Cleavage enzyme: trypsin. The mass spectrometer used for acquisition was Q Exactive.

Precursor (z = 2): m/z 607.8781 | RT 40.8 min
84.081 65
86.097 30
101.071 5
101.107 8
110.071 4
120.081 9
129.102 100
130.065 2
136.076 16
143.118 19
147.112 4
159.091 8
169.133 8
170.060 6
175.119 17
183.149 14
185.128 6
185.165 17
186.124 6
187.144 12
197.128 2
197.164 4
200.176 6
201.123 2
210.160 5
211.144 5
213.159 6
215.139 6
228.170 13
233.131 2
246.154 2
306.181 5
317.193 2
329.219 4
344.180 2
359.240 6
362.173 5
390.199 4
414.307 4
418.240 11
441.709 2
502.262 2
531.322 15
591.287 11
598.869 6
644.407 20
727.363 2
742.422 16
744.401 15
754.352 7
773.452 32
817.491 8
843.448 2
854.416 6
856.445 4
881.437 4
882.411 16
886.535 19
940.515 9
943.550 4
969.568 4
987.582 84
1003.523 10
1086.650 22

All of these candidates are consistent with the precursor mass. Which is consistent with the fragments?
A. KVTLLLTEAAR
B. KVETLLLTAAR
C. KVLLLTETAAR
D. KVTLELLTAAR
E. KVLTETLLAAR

D, KVTLELLTAAR. Ion types: b and y; matched: 9 for A, 9 for B, 7 for C, 12 for D and 8 for E.

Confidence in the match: firm
Fragment assignments: 175.119 = y1; 246.154 = y2; 317.193 = y3; 418.240 = y4; 531.322 = y5; 644.407 = y6; 773.452 = y7; 886.535 = y8; 987.582 = y9; 1086.650 = y10; 228.170 = b2; 329.219 = b3; 969.568 = y9-H2O; 210.160 = b2-H2O; 211.144 = b2-NH3; 101.107 = a1; 200.176 = a2; 598.869 = precursor-H2O++; 344.180 = int(TLE); 84.081 = immonium K-NH3; 86.097 = immonium L/I